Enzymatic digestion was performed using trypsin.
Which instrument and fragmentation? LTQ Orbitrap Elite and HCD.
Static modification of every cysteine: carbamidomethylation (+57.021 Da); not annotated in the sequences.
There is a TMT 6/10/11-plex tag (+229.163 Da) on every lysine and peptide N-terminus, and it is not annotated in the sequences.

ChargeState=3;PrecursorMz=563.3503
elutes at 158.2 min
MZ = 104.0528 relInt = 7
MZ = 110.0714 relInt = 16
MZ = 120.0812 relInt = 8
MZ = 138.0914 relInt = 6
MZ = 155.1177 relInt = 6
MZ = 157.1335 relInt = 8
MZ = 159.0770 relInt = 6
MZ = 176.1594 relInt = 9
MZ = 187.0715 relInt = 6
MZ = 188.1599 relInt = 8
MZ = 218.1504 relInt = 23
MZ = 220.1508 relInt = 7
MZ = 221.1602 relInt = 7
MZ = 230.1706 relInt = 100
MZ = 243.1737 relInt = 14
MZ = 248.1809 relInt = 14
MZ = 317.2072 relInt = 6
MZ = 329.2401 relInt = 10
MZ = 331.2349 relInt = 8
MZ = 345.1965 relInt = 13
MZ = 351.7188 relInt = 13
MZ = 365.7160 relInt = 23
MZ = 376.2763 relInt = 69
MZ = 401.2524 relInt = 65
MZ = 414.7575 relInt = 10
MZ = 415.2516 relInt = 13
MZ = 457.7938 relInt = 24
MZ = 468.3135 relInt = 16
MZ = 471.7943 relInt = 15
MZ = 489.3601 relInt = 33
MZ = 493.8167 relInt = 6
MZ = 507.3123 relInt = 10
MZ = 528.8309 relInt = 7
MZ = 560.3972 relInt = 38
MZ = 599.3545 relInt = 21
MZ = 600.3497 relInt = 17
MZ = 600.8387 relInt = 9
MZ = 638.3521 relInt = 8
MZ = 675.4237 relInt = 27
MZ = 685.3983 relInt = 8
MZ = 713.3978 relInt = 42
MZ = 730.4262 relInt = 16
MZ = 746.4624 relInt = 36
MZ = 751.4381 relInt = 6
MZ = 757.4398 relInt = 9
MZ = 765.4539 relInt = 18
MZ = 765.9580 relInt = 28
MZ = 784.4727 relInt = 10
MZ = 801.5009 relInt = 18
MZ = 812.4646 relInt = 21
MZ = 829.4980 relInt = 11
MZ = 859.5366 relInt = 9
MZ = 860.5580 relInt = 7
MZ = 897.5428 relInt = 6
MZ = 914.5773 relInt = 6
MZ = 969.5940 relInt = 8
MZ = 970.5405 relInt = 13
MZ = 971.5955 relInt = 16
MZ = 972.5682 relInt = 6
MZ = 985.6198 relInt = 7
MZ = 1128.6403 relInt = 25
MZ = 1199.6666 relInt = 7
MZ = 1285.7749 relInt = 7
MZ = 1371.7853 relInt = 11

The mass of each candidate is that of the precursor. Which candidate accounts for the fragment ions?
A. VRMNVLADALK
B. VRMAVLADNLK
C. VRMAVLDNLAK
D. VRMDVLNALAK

A, peptide VRMNVLADALK. b and y ions matched in the spectrum: 17 for A, 6 for B, 5 for C and 5 for D.

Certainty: very high
Assigned peaks:
376.28 → y1
489.36 → y2
560.40 → y3
675.42 → y4
746.46 → y5
859.54 → y6
329.24 → b1
243.17 → b2^2+
730.43 → b4
365.72 → b4^2+
829.50 → b5
415.25 → b5^2+
471.79 → b6^2+
507.31 → b7^2+
1128.64 → b8
1199.67 → b9
600.35 → b9^2+
468.31 → b2-NH3
599.35 → b3-NH3
713.40 → b4-NH3
812.46 → b5-NH3
801.50 → a5
159.08 → AD-CO internal
187.07 → AD internal
104.05 → immonium M
230.17 → tag ion